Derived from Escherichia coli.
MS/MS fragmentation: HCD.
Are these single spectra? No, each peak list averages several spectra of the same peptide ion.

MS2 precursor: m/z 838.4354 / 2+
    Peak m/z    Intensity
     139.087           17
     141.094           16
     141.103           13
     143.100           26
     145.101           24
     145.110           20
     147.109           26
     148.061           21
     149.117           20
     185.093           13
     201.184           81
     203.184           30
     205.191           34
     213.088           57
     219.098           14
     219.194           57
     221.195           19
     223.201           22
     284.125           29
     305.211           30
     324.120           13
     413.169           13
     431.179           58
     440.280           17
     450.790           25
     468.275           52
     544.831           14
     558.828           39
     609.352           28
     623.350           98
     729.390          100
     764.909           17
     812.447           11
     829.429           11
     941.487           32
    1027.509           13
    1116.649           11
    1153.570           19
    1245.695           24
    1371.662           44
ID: [iTRAQ8plex]-YK[iTRAQ8plex]SEEPDAE (0.99)
Modified residues: an iTRAQ 8-plex tag on the N-terminus and an iTRAQ 8-plex tag on K2 | Molecular formula: C59[13C]14H114N16[15N]2O26 | Calculated mass: 1674.8562 Da | Explained intensity: 44% | Protein match: Glutaredoxin 4 (grxD, P0AC69) | Position in protein: 107-115 | Species: Escherichia coli | Residues whose order the peaks leave open: K2-E4, P6-D7
Peaks accounted for: y1 (148.061) | y2 (219.098) | int. PDA (284.125) | intact tag (305.211) | y4-H2O (413.169) | y4 (431.179) | a1 (440.280) | b1 (468.275) | b4^2+ (558.828) | b5^2+ (623.350) | b7^2+ (729.390) | b8^2+ (764.909) | parent-H2O^2+ (829.429) | b4 (1116.649) | b5 (1245.695)